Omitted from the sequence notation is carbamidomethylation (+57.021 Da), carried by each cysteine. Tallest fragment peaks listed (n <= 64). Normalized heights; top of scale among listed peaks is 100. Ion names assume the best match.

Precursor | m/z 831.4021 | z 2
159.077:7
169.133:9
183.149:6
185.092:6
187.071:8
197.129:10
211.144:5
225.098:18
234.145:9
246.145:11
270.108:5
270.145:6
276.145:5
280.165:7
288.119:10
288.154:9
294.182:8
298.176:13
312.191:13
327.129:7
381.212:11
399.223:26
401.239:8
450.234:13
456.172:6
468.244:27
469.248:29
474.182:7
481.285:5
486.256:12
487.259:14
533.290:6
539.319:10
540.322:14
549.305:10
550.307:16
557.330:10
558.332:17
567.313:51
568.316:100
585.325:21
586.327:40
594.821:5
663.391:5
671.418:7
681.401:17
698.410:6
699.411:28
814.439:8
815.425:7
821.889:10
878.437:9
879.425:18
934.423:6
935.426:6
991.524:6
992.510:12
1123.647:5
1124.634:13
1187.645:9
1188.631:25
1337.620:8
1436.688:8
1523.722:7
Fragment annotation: a2+ (159.077); b2+ (187.071); b3-H2O+ (270.108); b3+ (288.119); b4-H2O+ (327.129); b5-H2O+ (456.172); b5+ (474.182); y12++ (594.821); y9-CH4SO+ (815.425); y9+ (879.425); y10+ (992.510); y12-CH4SO+ (1124.634); y12+ (1188.631)
Suggested sequence: DATGEPVIGATIM[+15.9949]AN[+0.9840]GK
Certainty: 55%

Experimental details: The sample was prepared from Segatella baroniae B14. Recorded for this sample: strain: B14; material: cells; medium: M2-B. Digestion enzyme: trypsin. Peptides were fragmented with HCD and the spectra were recorded on Q Exactive HF.